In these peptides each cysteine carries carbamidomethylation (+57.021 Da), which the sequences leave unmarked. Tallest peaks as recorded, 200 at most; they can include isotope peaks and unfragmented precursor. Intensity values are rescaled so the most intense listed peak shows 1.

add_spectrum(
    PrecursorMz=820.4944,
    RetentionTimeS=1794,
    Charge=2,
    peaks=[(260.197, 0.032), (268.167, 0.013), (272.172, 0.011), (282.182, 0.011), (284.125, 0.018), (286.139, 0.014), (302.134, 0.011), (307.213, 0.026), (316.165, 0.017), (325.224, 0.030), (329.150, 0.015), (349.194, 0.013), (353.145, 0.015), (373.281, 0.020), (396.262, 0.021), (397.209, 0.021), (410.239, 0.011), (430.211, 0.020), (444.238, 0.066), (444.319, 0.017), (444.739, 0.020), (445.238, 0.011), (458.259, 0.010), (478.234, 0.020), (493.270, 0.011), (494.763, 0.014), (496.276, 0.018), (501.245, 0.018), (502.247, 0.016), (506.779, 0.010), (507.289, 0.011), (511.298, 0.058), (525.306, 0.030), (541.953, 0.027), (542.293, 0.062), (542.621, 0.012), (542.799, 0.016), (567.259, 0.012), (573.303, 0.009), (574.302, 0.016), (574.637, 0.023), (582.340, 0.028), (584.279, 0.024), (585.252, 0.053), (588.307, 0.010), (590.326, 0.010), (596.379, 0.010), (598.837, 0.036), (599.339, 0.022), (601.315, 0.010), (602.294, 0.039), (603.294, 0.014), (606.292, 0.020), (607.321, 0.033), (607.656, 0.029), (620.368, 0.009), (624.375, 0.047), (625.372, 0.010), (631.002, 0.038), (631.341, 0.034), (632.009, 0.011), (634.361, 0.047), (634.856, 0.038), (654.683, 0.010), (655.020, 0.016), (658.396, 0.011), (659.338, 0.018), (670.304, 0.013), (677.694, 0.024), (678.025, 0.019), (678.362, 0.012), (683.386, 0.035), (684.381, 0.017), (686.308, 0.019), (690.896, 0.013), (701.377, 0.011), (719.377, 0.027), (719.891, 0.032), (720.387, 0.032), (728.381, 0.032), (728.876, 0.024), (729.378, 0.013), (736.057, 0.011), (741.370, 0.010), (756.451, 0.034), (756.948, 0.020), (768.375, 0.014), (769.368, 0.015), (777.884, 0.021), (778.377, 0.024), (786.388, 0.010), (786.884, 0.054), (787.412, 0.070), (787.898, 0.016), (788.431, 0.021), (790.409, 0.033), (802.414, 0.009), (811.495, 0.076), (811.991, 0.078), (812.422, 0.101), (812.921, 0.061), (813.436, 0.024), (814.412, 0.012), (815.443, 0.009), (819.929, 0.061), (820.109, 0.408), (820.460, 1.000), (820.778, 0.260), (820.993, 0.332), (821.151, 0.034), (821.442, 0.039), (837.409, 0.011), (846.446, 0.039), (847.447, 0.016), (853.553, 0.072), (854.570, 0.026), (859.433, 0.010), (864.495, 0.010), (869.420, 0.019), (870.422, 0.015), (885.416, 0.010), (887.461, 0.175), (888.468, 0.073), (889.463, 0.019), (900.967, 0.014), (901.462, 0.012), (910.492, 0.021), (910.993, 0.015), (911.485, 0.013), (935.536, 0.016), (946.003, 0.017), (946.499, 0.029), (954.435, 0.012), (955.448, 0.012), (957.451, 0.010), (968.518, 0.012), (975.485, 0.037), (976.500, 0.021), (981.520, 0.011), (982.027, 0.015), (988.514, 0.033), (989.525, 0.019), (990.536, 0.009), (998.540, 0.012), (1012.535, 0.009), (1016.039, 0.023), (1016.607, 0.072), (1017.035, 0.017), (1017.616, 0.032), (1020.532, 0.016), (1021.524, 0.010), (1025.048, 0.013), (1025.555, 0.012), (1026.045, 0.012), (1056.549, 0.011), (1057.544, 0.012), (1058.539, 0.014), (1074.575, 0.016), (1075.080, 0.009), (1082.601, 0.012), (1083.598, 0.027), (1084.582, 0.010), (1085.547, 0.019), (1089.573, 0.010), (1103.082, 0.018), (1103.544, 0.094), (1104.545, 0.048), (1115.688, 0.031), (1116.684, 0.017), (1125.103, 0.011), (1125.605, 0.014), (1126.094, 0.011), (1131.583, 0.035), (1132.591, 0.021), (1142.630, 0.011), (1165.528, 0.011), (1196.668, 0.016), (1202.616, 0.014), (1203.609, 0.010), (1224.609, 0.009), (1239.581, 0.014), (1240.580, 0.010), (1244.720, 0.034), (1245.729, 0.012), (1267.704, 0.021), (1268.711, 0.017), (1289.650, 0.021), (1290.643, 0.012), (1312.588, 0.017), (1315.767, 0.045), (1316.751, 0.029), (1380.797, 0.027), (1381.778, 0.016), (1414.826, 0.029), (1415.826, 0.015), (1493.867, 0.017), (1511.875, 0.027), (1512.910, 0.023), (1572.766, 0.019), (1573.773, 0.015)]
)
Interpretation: KPVAEVYPQALALLK (0.99)
PTMs: none; Formula: C78H130N18O20; Monoisotopic mass: 1638.9709 Da; Mass error: +2.1 ppm; Matched intensity: 20%; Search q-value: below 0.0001; Protein match: Lipoprotein (MXAN_0662, Q1DEJ3); Protein's organism: Myxococcus xanthus; Precursor neutral mass: 1638.974 Da; Stretches of unproven order: P8-Q9
Assignments: 260.197 -> y2, 268.167 -> int(PVA), 307.213 -> b3-H2O, 325.224 -> b3, 373.281 -> y3, 396.262 -> b4, 397.209 -> int(PVAE), 410.239 -> int(PQAL), 444.319 -> y4, 496.276 -> int(PVAEV), 506.779 -> b9^2, 507.289 -> b5-H2O, 525.306 -> b5, 542.293 -> b10^2, 542.799 -> b10^2+i, 590.326 -> b11-NH3^2, 596.379 -> a6, 598.837 -> b11^2, 599.339 -> b11^2+i, 624.375 -> b6, 625.372 -> b6+i, 634.361 -> b12^2, 634.856 -> b12^2+i, 658.396 -> y12^2, 659.338 -> int(PVAEVY), 690.896 -> b13^2, 756.451 -> y14^2, 756.948 -> y14^2+i, 811.495 -> parent-H2O^2, 811.991 -> parent-H2O^2+i, 853.553 -> y8, 1012.535 -> b9, 1016.607 -> y9, 1017.616 -> y9+i, 1083.598 -> b10, 1115.688 -> y10, 1116.684 -> y10+i, 1196.668 -> b11, 1244.720 -> y11, 1245.729 -> y11+i, 1267.704 -> b12, 1268.711 -> b12+i, 1315.767 -> y12, 1380.797 -> b13, 1414.826 -> y13, 1415.826 -> y13+i, 1493.867 -> b14, 1511.875 -> y14
Probably co-isolated: EGVPFANATPNASVDTPALQEMAK, 3+, precursor 820.07. Ions: 286.139 -> b3, 349.194 -> y3, 478.234 -> y4, 606.292 -> y5, 719.377 -> y6, 790.409 -> y7, 988.514 -> y9, 1103.544 -> y10, 1202.616 -> y11, 1289.650 -> y12

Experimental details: Taxonomy: Myxococcus xanthus DK 1622. The sample: strain: DK1622 background; material: cells. The protease used was trypsin. MS2 spectra: HCD, acquired on Orbitrap Exploris 480.